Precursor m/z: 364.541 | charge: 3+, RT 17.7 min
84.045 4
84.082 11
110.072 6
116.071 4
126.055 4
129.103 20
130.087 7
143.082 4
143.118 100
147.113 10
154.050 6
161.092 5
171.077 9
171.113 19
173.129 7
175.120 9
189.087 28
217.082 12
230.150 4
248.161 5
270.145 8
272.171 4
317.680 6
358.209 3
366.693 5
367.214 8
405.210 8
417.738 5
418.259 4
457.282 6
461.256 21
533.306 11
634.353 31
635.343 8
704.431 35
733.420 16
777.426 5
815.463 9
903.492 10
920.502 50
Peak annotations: 175.12 [y1 +R]; 405.21 [y3 +TE]; 533.31 [y4 +K]; 634.35 [y5 +T]; 317.68 [y5++]; 733.42 [y6 +V]; 367.21 [y6++]; 417.74 [y7++ +T]; 461.26 [y8++ +S]; 171.11 [b2 +AV]; 358.21 [y6-H2O++]; 903.49 [y8-H2O]; 143.12 [a2]; 230.15 [a3]; 161.09 [int(ST-CO)]; 171.08 [int(ST-H2O)]; 189.09 [int(ST)]; 84.05 [imm. E-H2O]; 84.08 [imm. K-NH3]
Hits: {"AVSTVTKTER": "99%"}
Modified residues: none
Molecular formula: C45H82N14O17
Calculated monoisotopic mass: 1090.5982 Da
Cleavages seen: 7 of 9
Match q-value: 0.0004
Protein: Smoothelin (SMTN, P53814)
Location: 662-671
Taxon: Homo sapiens
Observed mass: 1090.601 Da

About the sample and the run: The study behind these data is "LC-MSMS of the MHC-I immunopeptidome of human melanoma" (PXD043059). The sample was sourced from Homo sapiens. Recorded for this sample: extract: MHC class I immunoprecipitated peptides. Peptides analyzed as is, no protease digest. The instrument was orbitrap.